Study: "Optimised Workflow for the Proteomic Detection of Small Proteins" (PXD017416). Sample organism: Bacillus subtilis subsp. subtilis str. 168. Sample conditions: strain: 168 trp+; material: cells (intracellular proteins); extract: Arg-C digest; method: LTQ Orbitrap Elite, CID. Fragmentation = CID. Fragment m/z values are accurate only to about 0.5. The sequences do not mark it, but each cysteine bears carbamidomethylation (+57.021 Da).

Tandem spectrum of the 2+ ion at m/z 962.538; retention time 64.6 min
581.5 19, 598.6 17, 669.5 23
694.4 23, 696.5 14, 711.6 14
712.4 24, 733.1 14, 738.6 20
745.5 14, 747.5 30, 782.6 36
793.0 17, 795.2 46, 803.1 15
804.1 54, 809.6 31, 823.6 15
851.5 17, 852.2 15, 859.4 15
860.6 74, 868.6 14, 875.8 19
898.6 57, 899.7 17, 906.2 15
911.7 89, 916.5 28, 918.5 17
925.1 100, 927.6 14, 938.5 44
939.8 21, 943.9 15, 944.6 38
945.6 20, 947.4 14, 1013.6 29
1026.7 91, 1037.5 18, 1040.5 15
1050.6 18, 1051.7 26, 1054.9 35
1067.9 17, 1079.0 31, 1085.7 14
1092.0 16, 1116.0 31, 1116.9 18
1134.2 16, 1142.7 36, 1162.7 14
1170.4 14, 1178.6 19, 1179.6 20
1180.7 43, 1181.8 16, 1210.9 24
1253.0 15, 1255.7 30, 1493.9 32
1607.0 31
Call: VTIKNLLEDPEQLLLEG
Posterior probability: 99%
Could also be: none
Mods: none | Theoretical neutral mass: 1923.0565 Da | Matched intensity: 42% | From protein: Dihydrolipoyllysine-residue succinyltransferase component of 2-oxoglutarate dehydrogenase complex (odhB, P16263) | Location: 401-417 | Protein's organism: Bacillus subtilis | Measured neutral mass: 1923.061 Da | Cleavage: one end was not made by the enzyme
Fragment ions:
925.1,b16^2
1026.7,b9
911.7,b8
860.6,b15^2
898.6,y8
804.1,b14^2
782.6,b7
1142.7,y10
1493.9,b13
1607.0,b14
747.5,b13^2
1255.7,y11
1013.6,y9
669.5,b6
899.7,y8 M+1